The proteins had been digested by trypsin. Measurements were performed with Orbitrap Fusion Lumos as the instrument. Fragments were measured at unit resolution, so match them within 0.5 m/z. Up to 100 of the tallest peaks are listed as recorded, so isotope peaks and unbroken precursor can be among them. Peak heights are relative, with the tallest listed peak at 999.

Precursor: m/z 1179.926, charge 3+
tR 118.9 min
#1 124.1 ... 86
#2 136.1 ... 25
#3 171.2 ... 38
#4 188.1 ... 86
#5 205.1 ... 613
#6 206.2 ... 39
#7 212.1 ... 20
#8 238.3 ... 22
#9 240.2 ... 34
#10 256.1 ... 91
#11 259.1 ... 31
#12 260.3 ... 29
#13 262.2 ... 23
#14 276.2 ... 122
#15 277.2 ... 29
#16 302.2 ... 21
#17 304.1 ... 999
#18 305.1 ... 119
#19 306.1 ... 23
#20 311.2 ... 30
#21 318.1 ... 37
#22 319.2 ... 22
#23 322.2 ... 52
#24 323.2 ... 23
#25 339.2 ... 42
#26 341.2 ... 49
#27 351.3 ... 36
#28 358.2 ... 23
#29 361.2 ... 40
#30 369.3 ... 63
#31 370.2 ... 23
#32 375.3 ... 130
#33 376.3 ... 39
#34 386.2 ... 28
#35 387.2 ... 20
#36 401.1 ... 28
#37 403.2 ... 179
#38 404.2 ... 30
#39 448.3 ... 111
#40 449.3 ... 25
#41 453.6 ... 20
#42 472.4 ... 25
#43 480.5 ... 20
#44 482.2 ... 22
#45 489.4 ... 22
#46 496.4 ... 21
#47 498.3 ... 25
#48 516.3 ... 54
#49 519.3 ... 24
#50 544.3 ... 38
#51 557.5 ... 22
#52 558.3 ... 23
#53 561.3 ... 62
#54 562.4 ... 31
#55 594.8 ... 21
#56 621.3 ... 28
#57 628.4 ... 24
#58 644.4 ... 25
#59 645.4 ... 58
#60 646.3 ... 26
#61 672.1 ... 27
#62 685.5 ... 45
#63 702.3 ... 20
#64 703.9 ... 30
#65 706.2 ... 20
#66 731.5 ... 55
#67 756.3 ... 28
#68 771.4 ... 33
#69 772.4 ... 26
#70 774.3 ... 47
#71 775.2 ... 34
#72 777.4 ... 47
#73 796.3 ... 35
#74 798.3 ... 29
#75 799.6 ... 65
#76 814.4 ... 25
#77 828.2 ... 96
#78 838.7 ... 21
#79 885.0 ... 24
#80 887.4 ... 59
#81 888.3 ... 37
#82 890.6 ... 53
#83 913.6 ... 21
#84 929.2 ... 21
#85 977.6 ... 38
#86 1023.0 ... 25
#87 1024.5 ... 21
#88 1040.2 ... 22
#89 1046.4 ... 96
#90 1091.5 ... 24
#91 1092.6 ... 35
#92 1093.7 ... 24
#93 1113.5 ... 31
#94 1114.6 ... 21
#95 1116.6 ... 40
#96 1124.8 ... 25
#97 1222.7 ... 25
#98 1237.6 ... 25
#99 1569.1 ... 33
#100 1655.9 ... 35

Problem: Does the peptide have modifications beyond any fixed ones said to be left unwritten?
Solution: Yes (oxidation on M2 and oxidation on M26).

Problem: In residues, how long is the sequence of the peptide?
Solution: Peptide length = 33 residues.

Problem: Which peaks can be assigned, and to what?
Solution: imm Y at 136.1; b2-17 or y5^3 at 188.1; b2 at 205.1; a3 at 276.2; b3 at 304.1; y3 at 361.2; a4 at 375.3; b4 at 403.2; b4 13C at 404.2; y4 at 448.3; y4 13C at 449.3; y5 at 561.3; y7 at 731.5; b8 at 771.4; y16^2 at 828.2; y9 at 977.6; y19^2 at 1023.0; y29^3 at 1046.4; y10 at 1092.6; y10 13C at 1093.7

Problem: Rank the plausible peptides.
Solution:
1) GM(ox)VVPGTLFEELGFNYIGPVDGHDVM(ox)GLISTLK (99%)

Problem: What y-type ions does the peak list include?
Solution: y3, y4, y5, y7, y9, y10, y16, y19 and y29.

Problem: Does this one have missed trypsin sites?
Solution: None.

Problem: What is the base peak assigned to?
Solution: At m/z 304.1: b3, corresponding to the first 3 residues (GMV), charge 1+.

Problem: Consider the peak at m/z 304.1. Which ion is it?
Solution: Assignment for m/z 304.1: b3, i.e. the first 3 residues (GMV), charge 1+.